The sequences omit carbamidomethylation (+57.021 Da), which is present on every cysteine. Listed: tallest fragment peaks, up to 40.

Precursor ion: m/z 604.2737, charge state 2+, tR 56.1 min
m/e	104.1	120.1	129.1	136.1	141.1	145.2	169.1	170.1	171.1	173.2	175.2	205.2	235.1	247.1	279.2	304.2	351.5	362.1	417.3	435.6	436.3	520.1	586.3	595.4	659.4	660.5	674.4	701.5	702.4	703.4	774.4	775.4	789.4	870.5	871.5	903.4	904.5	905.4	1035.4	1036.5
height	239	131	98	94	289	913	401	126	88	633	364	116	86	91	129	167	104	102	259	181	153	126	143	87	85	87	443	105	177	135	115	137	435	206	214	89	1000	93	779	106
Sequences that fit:
  TAMDDAWLER, 0.99
Mods: none | Chemical formula: C51H78N14O18S | Theoretical neutral mass: 1206.5339 Da | Precursor mass error: -0.9 ppm | Matched intensity: 61% | Cleavages seen: 6 of 9 | Neutral mass: 1206.533 Da | Stretches of unproven order: T1-A2, A6-W7, L8-E9
Fragment assignments:
y1 175.2
y3 417.3
y5 674.4
y6 789.4
y7 904.5
y8 1035.4
b2 173.2
y4-17 586.3
a2 145.2
y2 or b3 304.2
precursor-18^2 595.4
imm M 104.1
y7 isotope 905.4
y8 isotope 1036.5

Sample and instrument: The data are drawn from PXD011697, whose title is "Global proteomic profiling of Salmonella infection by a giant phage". Sample conditions: organism: Salmonella enterica serovar Typhimurium; material: cells; medium: M9CA medium with glucose. Cleaved with trypsin. Instrument | Orbitrap Fusion Lumos. The fragment scans are low resolution (about ±0.5 m/z).